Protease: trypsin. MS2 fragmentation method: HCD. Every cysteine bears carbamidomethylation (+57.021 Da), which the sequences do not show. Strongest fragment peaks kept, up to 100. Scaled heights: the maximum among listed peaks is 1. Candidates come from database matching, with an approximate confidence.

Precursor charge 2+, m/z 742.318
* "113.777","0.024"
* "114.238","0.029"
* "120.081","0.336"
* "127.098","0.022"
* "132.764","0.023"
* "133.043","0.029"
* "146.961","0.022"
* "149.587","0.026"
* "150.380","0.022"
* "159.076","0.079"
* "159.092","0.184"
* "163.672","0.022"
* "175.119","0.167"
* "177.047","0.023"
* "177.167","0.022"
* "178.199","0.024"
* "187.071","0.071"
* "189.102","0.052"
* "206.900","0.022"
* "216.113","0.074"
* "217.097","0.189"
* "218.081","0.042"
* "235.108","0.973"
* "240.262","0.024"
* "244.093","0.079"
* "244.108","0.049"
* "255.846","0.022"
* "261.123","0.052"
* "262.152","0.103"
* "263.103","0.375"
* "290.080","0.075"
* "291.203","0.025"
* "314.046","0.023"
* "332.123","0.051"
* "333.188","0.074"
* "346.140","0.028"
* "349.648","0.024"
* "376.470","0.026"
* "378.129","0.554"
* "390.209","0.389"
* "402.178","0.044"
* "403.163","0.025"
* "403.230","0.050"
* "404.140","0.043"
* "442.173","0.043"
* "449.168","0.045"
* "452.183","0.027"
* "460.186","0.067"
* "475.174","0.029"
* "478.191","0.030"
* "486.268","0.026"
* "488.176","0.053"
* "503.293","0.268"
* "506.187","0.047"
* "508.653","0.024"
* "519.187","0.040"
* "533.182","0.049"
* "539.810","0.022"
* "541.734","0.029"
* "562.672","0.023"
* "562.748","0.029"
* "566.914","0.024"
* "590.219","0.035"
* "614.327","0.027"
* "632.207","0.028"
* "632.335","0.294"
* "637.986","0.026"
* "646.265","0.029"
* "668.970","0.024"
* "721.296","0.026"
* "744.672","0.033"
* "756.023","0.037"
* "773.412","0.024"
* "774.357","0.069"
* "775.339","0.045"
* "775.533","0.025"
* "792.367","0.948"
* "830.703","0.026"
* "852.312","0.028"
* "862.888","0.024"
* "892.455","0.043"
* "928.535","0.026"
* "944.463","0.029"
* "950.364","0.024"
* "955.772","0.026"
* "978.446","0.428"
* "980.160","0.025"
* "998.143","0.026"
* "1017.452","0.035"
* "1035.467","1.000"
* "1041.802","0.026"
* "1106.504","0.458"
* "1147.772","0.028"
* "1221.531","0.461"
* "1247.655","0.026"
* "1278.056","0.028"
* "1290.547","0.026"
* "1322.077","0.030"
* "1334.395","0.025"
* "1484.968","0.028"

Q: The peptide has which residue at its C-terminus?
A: Arginine [R].

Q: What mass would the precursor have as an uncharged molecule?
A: The neutral mass is 1482.621 Da, from (m/z − 1.00728) × 2.

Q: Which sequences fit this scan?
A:
1. N[+0.9840]FDAGWCEIGASR: 99%

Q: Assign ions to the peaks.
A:
175.119  y1
262.152  y2
333.188  y3
390.209  y4
503.293  y5
632.335  y6
792.367  y7
978.446  y8
1035.467  y9
1106.504  y10
1221.531  y11
263.103  b2
378.129  b3
449.168  b4
506.187  b5
486.268  y5-NH3
614.327  y6-H2O
774.357  y7-H2O
775.339  y7-NH3
1017.452  y9-H2O
488.176  b5-H2O
235.108  a2
478.191  a5
159.076  int AS
187.071  int DA
216.113  int GW-CO
244.093  int DAG
244.108  int GW
290.080  int CE
403.163  int CEI
404.140  int GWC
460.186  int CEIG
475.174  int AGWC
533.182  int GWCE
120.081  imm(F)
133.043  imm(C(cam))
159.092  imm(W)

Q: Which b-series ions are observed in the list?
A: b2, b3, b4 and b5.

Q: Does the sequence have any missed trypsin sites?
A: It has none.

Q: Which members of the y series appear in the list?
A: y1, y2, y3, y4, y5, y6, y7, y8, y9, y10 and y11.